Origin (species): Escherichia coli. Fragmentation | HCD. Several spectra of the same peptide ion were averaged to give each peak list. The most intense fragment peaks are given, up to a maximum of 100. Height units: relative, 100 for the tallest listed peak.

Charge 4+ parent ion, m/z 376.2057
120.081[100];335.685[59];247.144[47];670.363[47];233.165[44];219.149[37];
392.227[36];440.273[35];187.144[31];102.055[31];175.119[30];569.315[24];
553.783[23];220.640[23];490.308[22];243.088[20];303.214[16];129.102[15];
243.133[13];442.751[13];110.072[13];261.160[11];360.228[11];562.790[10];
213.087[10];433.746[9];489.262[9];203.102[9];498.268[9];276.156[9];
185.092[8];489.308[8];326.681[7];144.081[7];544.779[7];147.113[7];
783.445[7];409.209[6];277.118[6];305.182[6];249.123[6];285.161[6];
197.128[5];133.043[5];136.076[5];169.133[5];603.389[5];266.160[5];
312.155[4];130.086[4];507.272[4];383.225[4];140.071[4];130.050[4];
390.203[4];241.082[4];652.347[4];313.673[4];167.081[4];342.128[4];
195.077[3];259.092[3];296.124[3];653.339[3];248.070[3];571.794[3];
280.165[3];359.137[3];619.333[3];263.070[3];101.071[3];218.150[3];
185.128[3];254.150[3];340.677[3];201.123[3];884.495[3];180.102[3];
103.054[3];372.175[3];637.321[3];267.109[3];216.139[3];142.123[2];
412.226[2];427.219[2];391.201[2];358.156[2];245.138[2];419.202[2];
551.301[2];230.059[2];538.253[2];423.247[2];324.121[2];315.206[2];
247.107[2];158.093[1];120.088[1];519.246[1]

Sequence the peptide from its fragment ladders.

Charge 4+ and m/z 376.2057 put the neutral mass of the precursor at 1500.794 Da.

The y-ion series, read from the C-terminus, with a start of 19.018 (water plus a proton):
y1 175.119: +156.101 = R
y2 303.214: +128.095 = K
y3 440.273: +137.059 = H
y4 569.315: +129.042 = E
y5 670.363: +101.048 = T
y6 783.445: +113.082 = L/I
y7 884.495: +101.050 = T
Step from the last y ion to MH+: 617.31 = residues not identified by this step

Reading from the N-terminal end, the b series starts at a proton (1.007):
b2 247.144: +246.137 = perhaps F + V (order unknown)
b3 360.228: +113.084 = L/I

Between the cleavages of b 360.228 and y 884.495, by the precursor mass: 258.09 = tentatively E + E

Reading, N- to C-terminus: [246.137]L[258.09]TLTEHKR (unresolved stretches are given as masses). Read L as L or I.

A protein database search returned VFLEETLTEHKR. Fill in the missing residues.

246.137 = VF (calculated 246.137)
258.09 = EE (calculated 258.085)
Calculated mass 1500.794 Da; observed 1500.794 Da.

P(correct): 99%
Matched peaks: E immonium at 102.055; H immonium at 110.072; F immonium at 120.081; y1-NH3+ at 158.093; y1+ at 175.119; a2+ at 219.149; y3++ at 220.640; internal FL-CO at 233.165; internal EE-H2O at 241.082; internal LE at 243.133; b2+ at 247.144; internal EE at 259.092; internal FL at 261.160; internal HK at 266.160; internal EH at 267.109; y4-H2O++ at 276.156; y4++ at 285.161; y2+ at 303.214; y5-H2O++ at 326.681; y5++ at 335.685; b3+ at 360.228; internal LEE at 372.175; y6-H2O++ at 383.225; internal FLE at 390.203; internal FLE isotope at 391.201; y6++ at 392.227; y3-NH3+ at 423.247; y7-H2O++ at 433.746; y3+ at 440.273; y7++ at 442.751; y8-H2O++ at 498.268; y8++ at 507.272; internal FLEE at 519.246; y4-H2O+ at 551.301; y9-H2O++ at 562.790; y4+ at 569.315; y9++ at 571.794; y10-H2O++ at 619.333; y5-H2O+ at 652.347; y5-NH3+ at 653.339; y5+ at 670.363; y6+ at 783.445; y7+ at 884.495